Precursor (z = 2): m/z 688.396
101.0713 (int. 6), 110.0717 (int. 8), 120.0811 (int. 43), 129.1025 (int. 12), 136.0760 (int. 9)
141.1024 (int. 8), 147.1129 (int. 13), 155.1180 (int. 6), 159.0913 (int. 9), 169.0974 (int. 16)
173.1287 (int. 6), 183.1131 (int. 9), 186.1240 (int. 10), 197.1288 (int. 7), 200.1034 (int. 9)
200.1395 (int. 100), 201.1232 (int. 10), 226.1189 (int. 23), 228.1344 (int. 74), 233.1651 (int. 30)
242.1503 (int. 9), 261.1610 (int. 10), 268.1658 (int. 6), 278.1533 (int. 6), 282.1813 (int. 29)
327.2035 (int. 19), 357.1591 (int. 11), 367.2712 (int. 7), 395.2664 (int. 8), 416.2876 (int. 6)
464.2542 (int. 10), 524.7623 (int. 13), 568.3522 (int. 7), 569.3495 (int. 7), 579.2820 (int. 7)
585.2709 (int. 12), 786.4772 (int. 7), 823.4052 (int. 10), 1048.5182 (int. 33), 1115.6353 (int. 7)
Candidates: {"FLETVELQVGLK": "70%"}
Fragment assignments:
  147.1129 y1
  416.2876 y4
  786.4772 y7
  1115.6353 y10
  261.1610 b2
  129.1025 y1-H2O
  233.1651 a2
  101.0713 imm(Q)
  120.0811 imm(F)

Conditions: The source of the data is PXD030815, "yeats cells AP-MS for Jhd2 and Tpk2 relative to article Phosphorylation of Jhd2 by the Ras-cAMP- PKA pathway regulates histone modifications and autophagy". Species sampled: Saccharomyces cerevisiae. Protein cleavage by trypsin. Fragmentation was carried out by HCD, with Q Exactive HF as the instrument.